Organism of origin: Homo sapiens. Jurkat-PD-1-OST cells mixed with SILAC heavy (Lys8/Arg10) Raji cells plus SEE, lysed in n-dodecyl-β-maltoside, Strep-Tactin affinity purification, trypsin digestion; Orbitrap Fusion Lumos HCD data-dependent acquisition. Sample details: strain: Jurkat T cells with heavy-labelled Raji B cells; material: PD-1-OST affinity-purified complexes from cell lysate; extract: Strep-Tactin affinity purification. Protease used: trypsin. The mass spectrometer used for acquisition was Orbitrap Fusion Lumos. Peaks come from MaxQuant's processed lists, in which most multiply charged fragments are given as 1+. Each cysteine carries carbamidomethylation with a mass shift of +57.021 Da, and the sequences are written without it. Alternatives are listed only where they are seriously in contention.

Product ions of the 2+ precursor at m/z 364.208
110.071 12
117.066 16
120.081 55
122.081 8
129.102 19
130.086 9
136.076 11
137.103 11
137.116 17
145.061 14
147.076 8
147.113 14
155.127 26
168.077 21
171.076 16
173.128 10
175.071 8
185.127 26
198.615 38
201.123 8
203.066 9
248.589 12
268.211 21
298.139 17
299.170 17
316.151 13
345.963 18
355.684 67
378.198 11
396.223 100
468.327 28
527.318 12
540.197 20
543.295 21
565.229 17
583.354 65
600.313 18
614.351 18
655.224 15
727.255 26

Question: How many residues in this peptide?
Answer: Length: 7 residues.

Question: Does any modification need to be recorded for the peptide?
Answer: Yes, it carries a heavy SILAC label on K7.

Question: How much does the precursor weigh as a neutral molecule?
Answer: 726.401 Da, which is the difference m/z − 1.00728 multiplied by 2.

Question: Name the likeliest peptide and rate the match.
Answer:
* GSDSLIK(+8) - almost certain, 98%

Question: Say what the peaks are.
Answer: {"y1": 155.127, "y2": 268.211, "y4": 468.327, "y5": 583.354, "b2": 145.061, "y1-H2O": 137.116, "a2": 117.066}

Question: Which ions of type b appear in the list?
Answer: b2.

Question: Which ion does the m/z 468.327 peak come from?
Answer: m/z 468.327 is identified as y4, representing the last 4 residues (SLIK), charge 1+.